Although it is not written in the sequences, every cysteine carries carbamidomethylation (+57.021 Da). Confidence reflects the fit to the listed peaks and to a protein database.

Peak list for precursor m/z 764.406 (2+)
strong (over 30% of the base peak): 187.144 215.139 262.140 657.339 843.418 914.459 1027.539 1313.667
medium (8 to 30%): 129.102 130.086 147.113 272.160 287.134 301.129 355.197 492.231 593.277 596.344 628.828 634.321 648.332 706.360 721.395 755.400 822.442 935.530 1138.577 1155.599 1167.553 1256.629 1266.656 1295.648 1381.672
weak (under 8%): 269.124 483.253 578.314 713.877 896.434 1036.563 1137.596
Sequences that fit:
1. TLGTQLAHLTTEDK (prob. 99%)
Elemental formula: C65H110N18O24 | Explained intensity: 93% | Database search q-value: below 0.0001 | Protein's organism: Sordaria macrospora | Measured neutral mass: 1526.797 Da | Order taken from the database: T11-E12
Fragment matches: y1+ (147.113) | y2+ (262.140) | y4+ (492.231) | y5+ (593.277) | y6+ (706.360) | y7+ (843.418) | y8+ (914.459) | y9+ (1027.539) | y10+ (1155.599) | y11+ (1256.629) | y11++ (628.828) | y12+ (1313.667) | y12++ (657.339) | y13++ (713.877) | b2+ (215.139) | b3+ (272.160) | b8+ (822.442) | b9+ (935.530) | b10+ (1036.563) | b12+ (1266.656) | y1-H2O+ (129.102) | y1-NH3+ (130.086) | y8-H2O+ (896.434) | y10-H2O+ (1137.596) | y10-NH3+ (1138.577) | y12-H2O+ (1295.648) | y12-H2O++ (648.332) | b4-H2O+ (355.197) | b5-H2O+ (483.253) | b6-H2O+ (596.344) | a2+ (187.144) | precursor-H2O++ (755.400) | int(GTQ-H2O) (269.124) | int(GTQ) (287.134)

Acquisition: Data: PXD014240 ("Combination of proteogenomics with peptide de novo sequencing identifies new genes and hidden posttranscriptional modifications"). Source species: Sordaria macrospora. The sample: strain: R19027 (wild type); genotype: wild type; genome: PRJNA391581; material: mycelium; time: 7 days; medium: BMM liquid medium; method: trypsin digestion, pH 8. Digestion was done with trypsin.